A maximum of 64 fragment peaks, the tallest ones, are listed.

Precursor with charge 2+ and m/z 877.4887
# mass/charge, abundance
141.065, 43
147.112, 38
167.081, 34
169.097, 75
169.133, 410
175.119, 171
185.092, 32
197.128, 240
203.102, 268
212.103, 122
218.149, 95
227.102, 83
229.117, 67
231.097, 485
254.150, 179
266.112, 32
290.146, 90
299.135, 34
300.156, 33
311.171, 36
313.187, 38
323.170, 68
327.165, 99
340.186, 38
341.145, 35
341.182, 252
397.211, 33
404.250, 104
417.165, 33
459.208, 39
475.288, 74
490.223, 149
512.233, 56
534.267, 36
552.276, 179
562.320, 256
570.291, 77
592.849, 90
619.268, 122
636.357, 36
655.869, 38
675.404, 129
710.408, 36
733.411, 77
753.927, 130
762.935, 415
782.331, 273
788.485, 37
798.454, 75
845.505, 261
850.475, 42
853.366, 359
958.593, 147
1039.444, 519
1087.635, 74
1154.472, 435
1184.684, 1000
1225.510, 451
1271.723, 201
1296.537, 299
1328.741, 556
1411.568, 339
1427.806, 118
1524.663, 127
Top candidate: GTAPVGSPELGLISASVAK (0.99)
Intensity explained: 55% | Bonds covered: 16 of 18 | Protein: [trimethylamine--corrinoid protein] Co-methyltransferase (MMALV_11360, M9SDS7) | Measured neutral mass: 1752.963 Da | Residues whose order the peaks leave open: G1-T2, S16-V17
Ion assignments:
ion	m/z
y1	147.112
y2	218.149
y4	404.250
y5	475.288
y6	562.320
y7	675.404
y8	788.485
y9	845.505
y10	958.593
y11	1087.635
y12	1184.684
y12 2+	592.849
y13	1271.723
y13 2+	636.357
y14	1328.741
y15	1427.806
y16 2+	762.935
y17 2+	798.454
b4	327.165
b7	570.291
y14-H2O 2+	655.869
y16-H2O 2+	753.927
b2-H2O	141.065
b3-H2O	212.103
b7-H2O	552.276
internal SP-H2O	167.081
internal AP	169.097
internal PV-CO	169.133
internal SP	185.092
internal PV	197.128
internal PE	227.102
internal PVG	254.150
internal ELG	300.156
internal PEL	340.186
internal PVGS	341.182
internal PELG	397.211

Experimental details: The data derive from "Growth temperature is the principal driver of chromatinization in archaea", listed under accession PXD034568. Enzyme used for proteolysis: trypsin. Setup: Q Exactive, HCD.